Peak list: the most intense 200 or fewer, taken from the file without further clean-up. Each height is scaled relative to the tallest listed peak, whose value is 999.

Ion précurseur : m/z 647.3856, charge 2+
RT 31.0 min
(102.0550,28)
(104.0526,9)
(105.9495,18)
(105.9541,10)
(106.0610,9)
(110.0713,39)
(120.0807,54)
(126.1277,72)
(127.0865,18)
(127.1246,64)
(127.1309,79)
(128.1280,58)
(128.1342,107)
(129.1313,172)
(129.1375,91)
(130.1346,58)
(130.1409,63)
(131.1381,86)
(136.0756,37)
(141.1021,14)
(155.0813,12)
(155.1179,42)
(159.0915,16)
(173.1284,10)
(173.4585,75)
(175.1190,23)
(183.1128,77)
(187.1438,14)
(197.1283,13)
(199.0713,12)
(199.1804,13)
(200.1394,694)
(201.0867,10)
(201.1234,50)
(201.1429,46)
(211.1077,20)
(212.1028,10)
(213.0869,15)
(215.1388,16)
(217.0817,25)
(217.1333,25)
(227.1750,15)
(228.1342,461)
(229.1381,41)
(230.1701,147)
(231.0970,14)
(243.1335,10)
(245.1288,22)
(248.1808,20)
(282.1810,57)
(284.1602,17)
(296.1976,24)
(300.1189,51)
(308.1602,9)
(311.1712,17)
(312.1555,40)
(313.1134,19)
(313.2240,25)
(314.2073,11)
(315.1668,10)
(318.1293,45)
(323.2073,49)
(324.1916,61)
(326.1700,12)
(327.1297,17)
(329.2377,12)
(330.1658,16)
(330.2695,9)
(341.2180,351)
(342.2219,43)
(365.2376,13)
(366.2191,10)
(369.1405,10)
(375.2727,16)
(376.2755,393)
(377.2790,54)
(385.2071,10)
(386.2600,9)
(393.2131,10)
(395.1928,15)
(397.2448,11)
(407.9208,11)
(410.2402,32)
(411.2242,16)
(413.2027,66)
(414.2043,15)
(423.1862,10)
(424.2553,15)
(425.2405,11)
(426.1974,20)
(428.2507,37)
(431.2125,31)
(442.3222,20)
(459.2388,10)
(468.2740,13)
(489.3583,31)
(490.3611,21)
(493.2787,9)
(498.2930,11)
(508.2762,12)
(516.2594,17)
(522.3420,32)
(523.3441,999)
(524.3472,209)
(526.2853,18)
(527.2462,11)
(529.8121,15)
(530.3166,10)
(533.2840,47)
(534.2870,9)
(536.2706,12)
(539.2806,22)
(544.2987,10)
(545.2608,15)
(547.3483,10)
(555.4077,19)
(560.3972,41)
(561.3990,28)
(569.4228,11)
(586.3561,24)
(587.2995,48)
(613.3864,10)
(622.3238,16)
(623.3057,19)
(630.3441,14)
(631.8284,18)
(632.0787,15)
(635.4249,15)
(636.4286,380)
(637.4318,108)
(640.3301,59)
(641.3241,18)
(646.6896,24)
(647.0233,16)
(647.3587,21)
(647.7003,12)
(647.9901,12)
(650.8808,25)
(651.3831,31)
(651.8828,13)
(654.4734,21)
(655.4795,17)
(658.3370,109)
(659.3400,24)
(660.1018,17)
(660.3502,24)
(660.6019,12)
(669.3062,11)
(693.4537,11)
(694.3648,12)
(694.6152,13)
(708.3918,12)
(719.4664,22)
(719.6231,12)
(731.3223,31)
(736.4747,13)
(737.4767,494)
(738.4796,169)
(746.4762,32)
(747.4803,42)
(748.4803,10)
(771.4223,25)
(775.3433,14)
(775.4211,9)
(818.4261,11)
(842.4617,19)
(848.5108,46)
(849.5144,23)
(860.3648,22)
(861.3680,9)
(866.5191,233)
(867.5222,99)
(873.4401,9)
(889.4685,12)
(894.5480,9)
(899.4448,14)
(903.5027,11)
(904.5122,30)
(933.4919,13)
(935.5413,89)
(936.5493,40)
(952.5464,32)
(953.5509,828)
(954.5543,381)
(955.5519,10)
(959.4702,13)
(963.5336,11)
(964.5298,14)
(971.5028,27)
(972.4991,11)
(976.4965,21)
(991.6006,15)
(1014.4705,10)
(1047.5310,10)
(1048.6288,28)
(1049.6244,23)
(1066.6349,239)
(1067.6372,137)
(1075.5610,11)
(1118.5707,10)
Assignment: NLLSETIFK(tmt), 0.99
PTMs: a TMT 6/10/11-plex tag on K9; Error: +1.8 ppm; Intensity explained: 79%; Cleavages seen: 7 of 8; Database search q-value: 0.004; Organism: Homo sapiens; Stretches of unproven order: N1-L2
Labelled peaks:
102.0550 imm E
120.0807 imm F
126.1277 tag reporter
127.1246 tag reporter
127.1309 tag reporter
128.1280 tag reporter
128.1342 tag reporter
129.1313 tag reporter
129.1375 tag reporter
130.1346 tag reporter
130.1409 tag reporter
131.1381 tag reporter
173.1284 internal-LS-CO
183.1128 internal-LS-H2O
187.1438 internal-TI-CO
197.1283 internal-TI-H2O
199.0713 internal-SE-H2O
199.1804 internal-LL-CO
200.1394 a2
201.1234 internal-LS
201.1429 a2 iso1
211.1077 b2-NH3
213.0869 internal-ET-H2O
215.1388 internal-TI
217.0817 internal-SE
227.1750 internal-LL
228.1342 b2
229.1381 b2 iso1
230.1701 cleaved tag
231.0970 internal-ET
296.1976 internal-LLS-H2O
300.1189 internal-SET-H2O
312.1555 internal-LSE-H2O
313.2240 a3
314.2073 internal-LLS
318.1293 internal-SET
323.2073 b3-H2O
324.1916 b3-NH3
330.1658 internal-LSE
341.2180 b3
342.2219 b3 iso1
376.2755 y1
377.2790 y1 iso1
410.2402 b4-H2O
411.2242 b4-NH3
428.2507 b4
431.2125 internal-LSET
468.2740 y6-H2O^2
523.3441 y2
524.3472 y2 iso1
539.2806 b5-H2O
630.3441 a6
636.4286 y3
637.4318 y3 iso1
640.3301 b6-H2O
658.3370 b6
659.3400 b6 iso1
719.4664 y4-H2O
737.4767 y4
738.4796 y4 iso1
771.4223 b7
848.5108 y5-H2O
849.5144 y5-H2O iso1
866.5191 y5
867.5222 y5 iso1
935.5413 y6-H2O
936.5493 y6-H2O iso1
953.5509 y6
954.5543 y6 iso1
955.5519 y6 iso2
1048.6288 y7-H2O
1049.6244 y7-H2O iso1
1066.6349 y7
1067.6372 y7 iso1

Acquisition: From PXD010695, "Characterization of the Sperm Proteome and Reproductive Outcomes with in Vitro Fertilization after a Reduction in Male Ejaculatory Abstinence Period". The biological material was derived from Homo sapiens. Recorded for this sample: material: sperm from semen; clinical group: normal. Enzyme used for proteolysis: trypsin. The fragmentation method was HCD, and the measurements were made on Orbitrap Fusion.